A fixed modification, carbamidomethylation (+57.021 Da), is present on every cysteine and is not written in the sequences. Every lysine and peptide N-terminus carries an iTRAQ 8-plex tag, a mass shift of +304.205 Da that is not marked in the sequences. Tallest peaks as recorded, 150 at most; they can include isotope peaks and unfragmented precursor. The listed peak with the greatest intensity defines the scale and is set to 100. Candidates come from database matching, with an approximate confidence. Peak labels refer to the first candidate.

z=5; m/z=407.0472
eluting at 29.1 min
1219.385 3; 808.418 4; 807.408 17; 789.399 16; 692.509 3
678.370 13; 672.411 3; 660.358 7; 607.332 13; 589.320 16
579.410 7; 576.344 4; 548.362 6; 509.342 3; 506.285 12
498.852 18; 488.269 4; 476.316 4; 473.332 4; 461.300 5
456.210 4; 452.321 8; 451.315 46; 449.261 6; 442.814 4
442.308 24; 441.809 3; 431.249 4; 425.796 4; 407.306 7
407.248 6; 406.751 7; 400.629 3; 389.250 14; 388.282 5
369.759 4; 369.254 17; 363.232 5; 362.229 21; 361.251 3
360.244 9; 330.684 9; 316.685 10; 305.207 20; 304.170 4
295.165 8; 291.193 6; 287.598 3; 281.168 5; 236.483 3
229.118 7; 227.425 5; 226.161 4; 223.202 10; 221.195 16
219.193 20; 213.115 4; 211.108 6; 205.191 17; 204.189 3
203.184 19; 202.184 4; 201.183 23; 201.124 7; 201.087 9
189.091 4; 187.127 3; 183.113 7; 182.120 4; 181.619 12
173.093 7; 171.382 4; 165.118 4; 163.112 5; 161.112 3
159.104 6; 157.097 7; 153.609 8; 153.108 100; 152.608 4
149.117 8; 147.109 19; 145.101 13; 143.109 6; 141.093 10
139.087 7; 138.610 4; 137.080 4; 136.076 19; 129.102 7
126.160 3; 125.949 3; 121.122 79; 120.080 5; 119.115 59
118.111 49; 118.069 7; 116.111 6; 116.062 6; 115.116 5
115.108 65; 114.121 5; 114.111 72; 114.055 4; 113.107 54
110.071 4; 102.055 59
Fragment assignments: 451.32 = y1 +K, 226.16 = y1++, 442.31 = y2++ +K, 498.85 = y3++ +L, 362.23 = b1 +G, 449.26 = b2 +S, 506.29 = b3 +G, 607.33 = b4 +T, 678.37 = b5 +A, 807.41 = b6 +E, 431.25 = b2-H2O, 488.27 = b3-H2O, 589.32 = b4-H2O, 660.36 = b5-H2O, 789.40 = b6-H2O, 102.06 = immonium E, 113.11 = reporter, 114.11 = reporter, 114.12 = reporter, 115.11 = reporter, 115.12 = reporter, 116.11 = reporter, 118.11 = reporter, 119.12 = reporter, 121.12 = reporter, 363.23 = b1 isotope, 442.81 = y2++ isotope, 452.32 = y1 isotope, 808.42 = b6 isotope
Rank 1: GSGTAEVELKK
Certainty: 0.99
Mass error: -7.1 ppm; Explained intensity: 51%; Protein match: Pyruvate kinase (PKM, A0A452ET82); Taxon: Capra hircus; Precursor neutral mass: 2030.200 Da; Stretches of unproven order: V7-E8

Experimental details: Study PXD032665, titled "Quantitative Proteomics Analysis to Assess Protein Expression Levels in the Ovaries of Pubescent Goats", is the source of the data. The biological source of the sample is Capra hircus. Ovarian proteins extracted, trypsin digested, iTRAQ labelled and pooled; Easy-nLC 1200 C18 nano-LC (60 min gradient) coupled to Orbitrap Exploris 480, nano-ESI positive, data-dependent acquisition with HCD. Conditions of this sample: strain: Anhui white goat; material: ovary; itraq mix: prepubertal and pubertal ovaries. Cleavage enzyme: trypsin.